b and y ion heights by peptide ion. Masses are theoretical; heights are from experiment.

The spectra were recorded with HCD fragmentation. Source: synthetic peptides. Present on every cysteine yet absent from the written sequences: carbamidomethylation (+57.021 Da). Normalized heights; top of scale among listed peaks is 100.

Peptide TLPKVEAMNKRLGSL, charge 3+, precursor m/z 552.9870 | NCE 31
<132.102, 10> (y1)
<215.139, 13> (b2)
<219.134, 1> (y2)
<459.763, 1> (y8²⁺)
<495.282, 4> (y9²⁺)
<545.341, 2> (y5)
<559.803, 2> (y10²⁺)
<609.337, 16> (y11²⁺)
<673.385, 11> (y12²⁺)
<721.911, 100> (y13²⁺)
<787.478, 4> (y7)
<918.519, 2> (y8)
<989.556, 2> (y9)
<1118.599, 2> (y10)
<1217.667, 2> (y11)

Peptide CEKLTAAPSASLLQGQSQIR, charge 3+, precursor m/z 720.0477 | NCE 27
<175.119, 17> (y1)
<288.203, 12> (y2)
<408.720, 9> (y7²⁺)
<416.262, 7> (y3)
<465.262, 8> (y8²⁺)
<479.737, 5> (b9²⁺)
<503.294, 23> (y4)
<515.255, 13> (b10²⁺)
<558.771, 33> (b11²⁺)
<615.313, 19> (b12²⁺)
<632.307, 8> (b5)
<688.374, 100> (y6)
<703.344, 16> (b6)
<774.381, 32> (b7)
<816.432, 80> (y7)
<929.516, 47> (y8)
<1029.503, 8> (b10)
<1116.535, 8> (b11)
<1229.620, 17> (b12)

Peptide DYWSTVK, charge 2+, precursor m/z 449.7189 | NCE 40
<147.113, 100> (y1)
<246.181, 67> (y2)
<279.098, 6> (b2)
<347.229, 36> (y3)
<434.261, 90> (y4)
<620.340, 57> (y5)

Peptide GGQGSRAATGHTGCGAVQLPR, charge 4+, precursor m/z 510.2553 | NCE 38
<115.050, 15> (b2)
<136.589, 4> (y2²⁺)
<175.119, 26> (y1)
<243.109, 5> (b3)
<257.161, 4> (y4²⁺)
<272.172, 46> (y2)
<306.695, 3> (y5²⁺)
<380.183, 2> (b13³⁺)
<385.256, 44> (y3)
<490.736, 14> (b11²⁺)
<513.314, 100> (y4)
<541.260, 15> (b12²⁺)
<543.263, 5> (b6)
<569.771, 10> (b13²⁺)
<599.304, 9> (y18³⁺)
<612.383, 32> (y5)
<614.300, 3> (b7)
<641.990, 2> (y19³⁺)
<649.786, 15> (b14²⁺)
<678.297, 59> (b15²⁺)
<683.420, 3> (y6)
<685.338, 7> (b8)
<713.816, 31> (b16²⁺)
<740.441, 9> (y7)
<763.350, 3> (b17²⁺)
<786.385, 5> (b9)
<843.407, 9> (b10)
<900.472, 6> (y8)
<957.493, 12> (y9)
<980.466, 8> (b11)
<1058.541, 8> (y10)

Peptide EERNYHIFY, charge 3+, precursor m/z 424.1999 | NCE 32
<182.081, 100> (y1)
<329.150, 6> (y2)
<415.183, 72> (b6²⁺)
<471.725, 7> (b7²⁺)
<529.237, 10> (b4)
<692.300, 59> (b5)
<829.359, 76> (b6)

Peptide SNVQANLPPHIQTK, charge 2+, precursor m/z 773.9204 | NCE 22
<147.113, 6> (y1)
<202.082, 9> (b2)
<248.160, 4> (y2)
<301.151, 11> (b3)
<376.219, 7> (y3)
<429.209, 6> (b4)
<489.303, 4> (y4)
<500.246, 10> (b5)
<614.289, 8> (b6)
<623.849, 15> (y11²⁺)
<673.383, 16> (y12²⁺)
<723.415, 5> (y6)
<727.373, 39> (b7)
<820.468, 100> (y7)
<933.552, 9> (y8)
<1047.595, 17> (y9)
<1058.538, 5> (b10)
<1118.632, 16> (y10)
<1171.622, 5> (b11)
<1246.690, 9> (y11)

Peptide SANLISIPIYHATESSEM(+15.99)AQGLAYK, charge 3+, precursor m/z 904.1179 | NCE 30
<147.113, 7> (y1)
<159.076, 20> (b2)
<273.119, 94> (b3)
<310.176, 22> (y2)
<381.213, 21> (y3)
<386.203, 70> (b4)
<499.287, 15> (b5)
<551.319, 21> (y5)
<679.377, 5> (y6)
<750.414, 5> (y7)
<819.875, 27> (y15²⁺)
<897.450, 7> (y8)
<901.407, 19> (y16²⁺)
<1006.475, 100> (y18²⁺)
<1063.017, 12> (y19²⁺)
<1106.533, 51> (y20²⁺)
<1163.075, 26> (y21²⁺)
<1200.557, 7> (y11)
<1219.617, 6> (y22²⁺)
<1430.647, 14> (y13)
<1501.684, 20> (y14)
<1638.743, 5> (y15)

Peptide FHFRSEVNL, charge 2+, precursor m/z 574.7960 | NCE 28
<132.102, 9> (y1)
<246.145, 25> (y2)
<285.135, 77> (b2)
<345.213, 2> (y3)
<402.693, 26> (b6²⁺)
<432.203, 8> (b3)
<452.227, 35> (b7²⁺)
<501.262, 61> (y8²⁺)
<509.249, 85> (b8²⁺)
<588.304, 5> (b4)
<675.336, 2> (b5)
<717.389, 12> (y6)
<804.379, 41> (b6)
<864.457, 100> (y7)
<903.447, 57> (b7)
<1001.516, 5> (y8)
<1017.490, 25> (b8)

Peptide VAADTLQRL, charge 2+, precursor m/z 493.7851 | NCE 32
<132.102, 15> (y1)
<171.113, 52> (b2)
<242.150, 6> (b3)
<288.203, 5> (y2)
<357.177, 3> (b4)
<416.262, 17> (y3)
<428.238, 1> (b8²⁺)
<529.346, 16> (y4)
<630.393, 47> (y5)
<745.420, 42> (y6)
<816.457, 100> (y7)
<887.495, 55> (y8)

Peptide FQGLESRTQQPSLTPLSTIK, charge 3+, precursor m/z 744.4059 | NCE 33
<147.113, 22> (y1)
<260.197, 16> (y2)
<276.134, 85> (b2)
<329.710, 5> (y6²⁺)
<333.156, 44> (b3)
<361.245, 14> (y3)
<380.234, 1> (y7²⁺)
<446.240, 4> (b4)
<448.277, 24> (y4)
<524.265, 3> (b9²⁺)
<528.819, 11> (y10²⁺)
<561.361, 3> (y5)
<575.282, 1> (b5)
<588.294, 3> (b10²⁺)
<658.413, 60> (y6)
<736.878, 1> (b13²⁺)
<759.461, 20> (y7)
<785.452, 3> (y14²⁺)
<787.402, 1> (b14²⁺)
<818.416, 2> (b7)
<828.968, 19> (y15²⁺)
<872.545, 7> (y8)
<893.489, 23> (y16²⁺)
<919.463, 1> (b8)
<950.031, 8> (y17²⁺)
<959.577, 11> (y9)
<978.542, 100> (y18²⁺)
<1042.571, 4> (y19²⁺)
<1047.522, 8> (b9)
<1056.630, 37> (y10)
<1175.580, 12> (b10)
<1184.688, 2> (y11)

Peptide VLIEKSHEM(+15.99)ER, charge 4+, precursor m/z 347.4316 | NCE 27
<175.119, 41> (y1)
<359.153, 13> (y5²⁺)
<392.189, 31> (y9³⁺)
<402.669, 25> (y6²⁺)
<429.884, 28> (y10³⁺)
<466.716, 48> (y7²⁺)
<531.238, 100> (y8²⁺)
<580.240, 20> (y4)
<587.780, 68> (y9²⁺)
<717.298, 12> (y5)
<804.331, 27> (y6)

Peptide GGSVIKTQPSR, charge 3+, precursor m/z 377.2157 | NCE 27
<115.050, 14> (b2)
<175.119, 11> (y1)
<180.106, 8> (y3²⁺)
<202.082, 10> (b3)
<244.135, 1> (y4²⁺)
<262.151, 6> (y2)
<294.659, 1> (y5²⁺)
<301.151, 2> (b4)
<322.192, 1> (b7²⁺)
<358.706, 56> (y6²⁺)
<359.204, 95> (y3)
<414.235, 1> (b5)
<415.248, 100> (y7²⁺)
<434.748, 1> (b9²⁺)
<464.782, 23> (y8²⁺)
<487.262, 15> (y4)
<508.298, 22> (y9²⁺)
<536.809, 1> (y10²⁺)
<588.310, 85> (y5)
<716.405, 24> (y6)
<829.489, 6> (y7)

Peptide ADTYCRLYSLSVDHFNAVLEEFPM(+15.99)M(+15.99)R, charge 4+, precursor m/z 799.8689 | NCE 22
<175.119, 2> (y1)
<187.071, 1> (b2)
<283.625, 31> (y4²⁺)
<288.119, 1> (b3)
<322.154, 2> (y2)
<357.159, 23> (y5²⁺)
<421.680, 4> (y6²⁺)
<469.190, 3> (y3)
<486.202, 6> (y7²⁺)
<522.234, 1> (b8²⁺)
<542.744, 14> (y8²⁺)
<565.750, 1> (b9²⁺)
<566.242, 100> (y4)
<592.278, 1> (y9²⁺)
<622.292, 2> (b10²⁺)
<648.297, 3> (b16³⁺)
<665.808, 1> (b11²⁺)
<671.976, 12> (b17³⁺)
<704.998, 6> (b18³⁺)
<713.311, 37> (y5)
<742.693, 7> (b19³⁺)
<785.707, 5> (b20³⁺)
<828.721, 2> (b21³⁺)
<842.354, 24> (y6)
<877.744, 1> (b22³⁺)
<914.920, 2> (b15²⁺)
<970.452, 1> (y23³⁺)
<971.396, 16> (y7)
<971.941, 6> (b16²⁺)
<977.445, 1> (y16²⁺)
<1004.135, 1> (y24³⁺)
<1007.460, 41> (b17²⁺)
<1056.994, 71> (b18²⁺)
<1077.503, 1> (y18²⁺)
<1084.480, 11> (y8)
<1113.536, 28> (b19²⁺)
<1178.057, 17> (b20²⁺)
<1242.579, 29> (b21²⁺)
<1243.578, 25> (b10)
<1316.113, 6> (b22²⁺)

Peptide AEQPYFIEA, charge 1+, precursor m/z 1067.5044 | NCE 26
<201.087, 14> (b2)
<219.098, 4> (y2)
<329.146, 37> (b3)
<426.198, 11> (b4)
<589.262, 21> (b5)
<642.313, 2> (y5)
<736.330, 63> (b6)
<739.366, 100> (y6)
<849.414, 65> (b7)
<867.425, 14> (y7)
<978.457, 15> (b8)